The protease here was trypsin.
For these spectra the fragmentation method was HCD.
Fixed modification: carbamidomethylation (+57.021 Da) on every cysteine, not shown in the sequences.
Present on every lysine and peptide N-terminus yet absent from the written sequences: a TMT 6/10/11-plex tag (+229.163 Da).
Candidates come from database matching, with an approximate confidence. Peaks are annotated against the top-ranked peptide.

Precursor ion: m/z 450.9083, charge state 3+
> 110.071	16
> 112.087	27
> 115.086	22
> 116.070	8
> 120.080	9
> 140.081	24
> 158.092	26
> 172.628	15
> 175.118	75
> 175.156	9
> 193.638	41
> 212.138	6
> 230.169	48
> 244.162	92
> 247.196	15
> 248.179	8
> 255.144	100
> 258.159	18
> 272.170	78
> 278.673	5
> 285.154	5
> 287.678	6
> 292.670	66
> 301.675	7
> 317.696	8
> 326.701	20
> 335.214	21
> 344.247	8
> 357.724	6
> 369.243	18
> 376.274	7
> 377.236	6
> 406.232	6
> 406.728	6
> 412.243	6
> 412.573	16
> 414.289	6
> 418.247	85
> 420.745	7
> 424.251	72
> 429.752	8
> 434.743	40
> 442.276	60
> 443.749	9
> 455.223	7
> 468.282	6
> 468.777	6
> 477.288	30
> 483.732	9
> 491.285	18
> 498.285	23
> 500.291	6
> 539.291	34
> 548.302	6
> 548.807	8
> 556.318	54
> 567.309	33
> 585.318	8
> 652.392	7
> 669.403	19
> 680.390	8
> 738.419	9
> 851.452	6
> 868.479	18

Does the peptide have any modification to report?
Yes, it has phosphorylation on S3.

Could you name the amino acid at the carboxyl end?
Arginine [R].

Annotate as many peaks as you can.
imm(R-NH3)	112.087
y1-NH3	158.092
y1	175.118
b1++	193.638
intact tag	230.169
y2-NH3	255.144
b2++	258.159
y2	272.170
internal LNG	285.154
b3-H3PO4++	292.670
b5-H3PO4++	406.232
prec-H3PO4+++	418.247
b6-H3PO4++	434.743
y4	442.276
b5++	455.223
b6++	483.732
b7-H3PO4++	491.285
b2-NH3	498.285
y5-NH3	539.291
y5	556.318
y6	669.403
y7-H3PO4	738.419
b6-H3PO4	868.479

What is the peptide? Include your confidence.
RES[+79.9663]LNGLPR
Est. probability: 99%

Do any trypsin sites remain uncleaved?
1 missed: after R1.